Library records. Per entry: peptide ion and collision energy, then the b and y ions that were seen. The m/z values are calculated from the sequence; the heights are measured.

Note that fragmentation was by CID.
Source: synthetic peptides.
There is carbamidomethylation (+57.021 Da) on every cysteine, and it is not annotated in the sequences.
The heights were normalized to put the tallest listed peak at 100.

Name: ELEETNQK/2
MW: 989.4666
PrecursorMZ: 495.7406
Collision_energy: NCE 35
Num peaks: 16
147.1128 2 y_1
243.1339 9 b_2
275.1714 1 y_2
310.1559 1 y_5^2+
372.1765 6 b_3
374.6772 41 y_6^2+
389.2143 6 y_3
431.2193 6 y_7^2+
490.2620 9 y_4
501.2191 1 b_4
602.2668 2 b_5
619.3046 100 y_5
716.3098 10 b_6
748.3472 36 y_6
844.3683 2 b_7
861.4312 2 y_7

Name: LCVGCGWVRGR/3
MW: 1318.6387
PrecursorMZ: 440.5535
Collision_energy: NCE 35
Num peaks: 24
175.1190 1 y_1
194.6244 1 y_3^2+
232.1404 1 y_2
244.1586 1 y_4^2+
274.1220 12 b_2
337.1983 1 y_5^2+
365.7090 1 y_6^2+
373.1904 3 b_3
388.2415 1 y_3
430.2119 4 b_4
445.7243 1 y_7^2+
474.2350 22 y_8^2+
487.3099 1 y_4
523.7693 100 y_9^2+
544.7601 1 b_9^2+
573.2708 1 b_10^2+
590.2425 1 b_5
603.7846 20 y_10^2+
647.2640 1 b_6
673.3893 1 y_5
730.4107 1 y_6
833.3433 1 b_7
890.4413 1 y_7
932.4117 1 b_8

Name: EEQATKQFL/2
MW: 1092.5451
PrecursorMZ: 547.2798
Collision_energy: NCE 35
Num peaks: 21
259.0925 9 b_2
268.1656 1 y_4^2+
279.1703 64 y_2
344.1690 1 b_6^2+
354.2080 1 y_6^2+
387.1510 9 b_3
407.2289 17 y_3
408.1983 11 b_7^2+
418.2372 28 y_7^2+
458.1881 9 b_4
481.7325 69 b_8^2+
482.7585 25 y_8^2+
535.3239 100 y_4
559.2358 18 b_5
636.3715 64 y_5
687.3308 16 b_6
707.4086 47 y_6
815.3893 55 b_7
835.4672 24 y_7
962.4578 18 b_8
964.5098 1 y_8

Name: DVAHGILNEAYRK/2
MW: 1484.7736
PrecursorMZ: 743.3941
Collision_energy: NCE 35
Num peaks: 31
215.1026 1 b_2
286.1397 1 b_3
297.1557 1 b_6^2+
303.2139 4 y_2
353.6978 1 b_7^2+
423.1987 26 b_4
447.2456 1 y_7^2+
466.2773 6 y_3
475.2405 1 b_9^2+
480.2201 21 b_5
532.2984 4 y_9^2+
537.3143 39 y_4
592.2908 8 b_11^2+
593.3042 33 b_6
600.8278 91 y_10^2+
636.3464 58 y_11^2+
666.3569 9 y_5
670.3413 29 b_12^2+
685.8806 59 y_12^2+
706.3882 19 b_7
780.3999 29 y_6
820.4312 7 b_8
893.4839 59 y_7
949.4738 13 b_9
1006.5680 18 y_8
1020.5109 8 b_10
1063.5895 100 y_9
1183.5742 6 b_11
1200.6484 9 y_10
1271.6855 2 y_11
1339.6753 2 b_12

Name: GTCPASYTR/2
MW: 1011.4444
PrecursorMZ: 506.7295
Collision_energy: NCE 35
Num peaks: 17
159.0764 1 b_2
175.1190 1 y_1
276.1666 3 y_2
319.1071 18 b_3
347.6796 1 y_6^2+
416.1598 1 b_4
427.6949 100 y_7^2+
439.2299 5 y_3
478.2187 1 y_8^2+
487.1969 4 b_5
526.2620 6 y_4
574.2290 3 b_6
597.2991 2 y_5
694.3519 97 y_6
737.2923 2 b_7
838.3400 1 b_8
854.3825 9 y_7

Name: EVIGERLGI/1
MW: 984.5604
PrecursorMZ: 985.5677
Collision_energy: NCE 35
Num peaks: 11
342.2024 1 b_3
399.2238 2 b_4
458.3085 40 y_4
528.2664 4 b_5
587.3511 3 y_5
644.3726 10 y_6
684.3675 52 b_6
757.4567 11 y_7
797.4516 12 b_7
854.4730 49 b_8
856.5251 100 y_8